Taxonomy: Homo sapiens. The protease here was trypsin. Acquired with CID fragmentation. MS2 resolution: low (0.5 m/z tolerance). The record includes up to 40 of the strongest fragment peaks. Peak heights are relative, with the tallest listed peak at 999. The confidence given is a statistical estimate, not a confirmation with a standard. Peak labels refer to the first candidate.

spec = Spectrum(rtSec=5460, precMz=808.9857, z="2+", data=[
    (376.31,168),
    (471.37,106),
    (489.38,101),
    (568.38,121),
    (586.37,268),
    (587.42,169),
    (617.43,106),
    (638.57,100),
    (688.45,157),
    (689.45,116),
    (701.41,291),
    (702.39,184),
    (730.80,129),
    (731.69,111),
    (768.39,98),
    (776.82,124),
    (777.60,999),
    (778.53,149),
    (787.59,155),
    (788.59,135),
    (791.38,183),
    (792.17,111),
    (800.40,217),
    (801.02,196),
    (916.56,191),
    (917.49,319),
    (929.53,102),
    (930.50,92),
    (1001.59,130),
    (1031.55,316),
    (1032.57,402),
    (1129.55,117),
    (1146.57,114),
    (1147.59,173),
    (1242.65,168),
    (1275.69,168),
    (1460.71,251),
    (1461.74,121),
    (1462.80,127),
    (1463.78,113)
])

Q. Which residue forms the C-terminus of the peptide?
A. K = lysine.

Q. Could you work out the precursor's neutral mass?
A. Result 1615.957 Da; calc: (m/z − 1.00728) × 2.

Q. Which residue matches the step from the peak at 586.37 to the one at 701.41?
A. They sit 115.04 apart, and that matches aspartate (D) (residue mass 115.03).

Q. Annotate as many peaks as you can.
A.
y1+ +K(tmt)	376.31
y2+ +L	489.38
y3+ +Q	617.43
y4+ +A	688.45
y5+ +V	787.59
y6+ +E	916.56
y7+ +D	1031.55
y8+ +D	1146.57
b2+ +LK(tmt)	471.37
b3+ +D	586.37
b4+ +D	701.41
b6+ +EV	929.53
y8-NH3+	1129.55
b3-H2O+	568.38

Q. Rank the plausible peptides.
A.
- LK(tmt)DDEVAQLK(tmt) (confident)